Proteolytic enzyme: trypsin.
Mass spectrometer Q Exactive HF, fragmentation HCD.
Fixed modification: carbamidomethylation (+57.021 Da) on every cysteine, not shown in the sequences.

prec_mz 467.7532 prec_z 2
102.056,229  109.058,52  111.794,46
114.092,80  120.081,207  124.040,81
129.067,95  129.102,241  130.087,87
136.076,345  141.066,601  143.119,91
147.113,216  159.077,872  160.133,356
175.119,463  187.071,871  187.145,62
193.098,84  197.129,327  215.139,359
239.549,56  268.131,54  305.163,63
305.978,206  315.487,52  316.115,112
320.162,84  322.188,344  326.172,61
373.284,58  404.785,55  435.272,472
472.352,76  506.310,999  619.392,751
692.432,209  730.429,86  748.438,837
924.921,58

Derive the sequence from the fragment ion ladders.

The precursor at m/z 467.7532, charge 2+, has a neutral mass of 933.492 Da.

From a start of water plus a proton (19.018), the y ions read from the C-terminal end:
y1 175.119: +156.101 = R
y2 322.188: +147.069 = F
y3 435.272: +113.084 = L/I
y4 506.310: +71.038 = A
y5 619.392: +113.082 = L/I
y6 748.438: +129.046 = E
Remainder from the last y ion to MH+: 186.06 = perhaps W, or A + D, or E + G (order unknown)

From the N-terminus, the b series, with one proton (1.007) as its origin:
b(n) 187.071: +186.064 = perhaps W, or A + D, or E + G (order unknown)
b(n) 316.115: +129.044 = E

From these steps alone: [186.064]ELALFR. Read L as L or I.

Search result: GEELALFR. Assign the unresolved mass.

The gap of 186.064 is GE, calculated 186.064.
Whole peptide: calculated 933.492 Da, measured 933.492.

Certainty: 99%
Annotation: y4 = 506.310, a2 = 159.077, b2 = 187.071, y6 = 748.438, y5 = 619.392, y3 = 435.272, y1 = 175.119, y2 = 322.188, imm. E = 102.056, imm. F = 120.081, b3 = 316.115, y6-H2O = 730.429, y2-NH3 = 305.163